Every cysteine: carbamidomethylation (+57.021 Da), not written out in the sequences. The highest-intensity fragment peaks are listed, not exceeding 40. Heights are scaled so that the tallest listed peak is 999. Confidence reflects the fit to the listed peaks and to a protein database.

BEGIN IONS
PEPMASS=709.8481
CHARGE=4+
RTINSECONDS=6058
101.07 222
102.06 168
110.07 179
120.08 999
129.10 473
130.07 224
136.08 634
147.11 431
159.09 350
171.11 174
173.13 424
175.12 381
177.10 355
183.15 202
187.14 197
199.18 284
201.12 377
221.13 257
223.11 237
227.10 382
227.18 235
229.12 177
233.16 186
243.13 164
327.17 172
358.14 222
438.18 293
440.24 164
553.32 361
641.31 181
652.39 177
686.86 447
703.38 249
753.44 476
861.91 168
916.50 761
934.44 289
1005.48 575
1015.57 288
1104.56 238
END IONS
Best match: [Gln->pyro-Glu]-QGWTVLHEAVSTGDPEMVYTVLQHR
Probability: 90%
Molecular formula: C126H190N34O39S
Error: -0.6 ppm
Bond coverage: 11 of 24
Peaks accounted for: imm(Q) at 101.07 | imm(E) at 102.06 | imm(H) at 110.07 | imm(Y) at 136.08 | imm(W) at 159.09 | int. AV at 171.11 | int. TV-CO at 173.13 | y1 at 175.12 | int. TV at 201.12 | int. PE at 227.10 | int. PEM at 358.14 | b4-H2O at 438.18 | y3 at 440.24 | y4 at 553.32 | y5 at 652.39 | y11 2+ at 686.86 | y6 at 753.44 | y7 at 916.50 | b8 at 934.44 | b9 at 1005.48 | y8 at 1015.57 | b10 at 1104.56

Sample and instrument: Species: Homo sapiens. Sample details: material: bladder tissue; method: LC-MS/MS, Q Exactive HF. The sample was digested using trypsin. For these spectra the fragmentation method was HCD.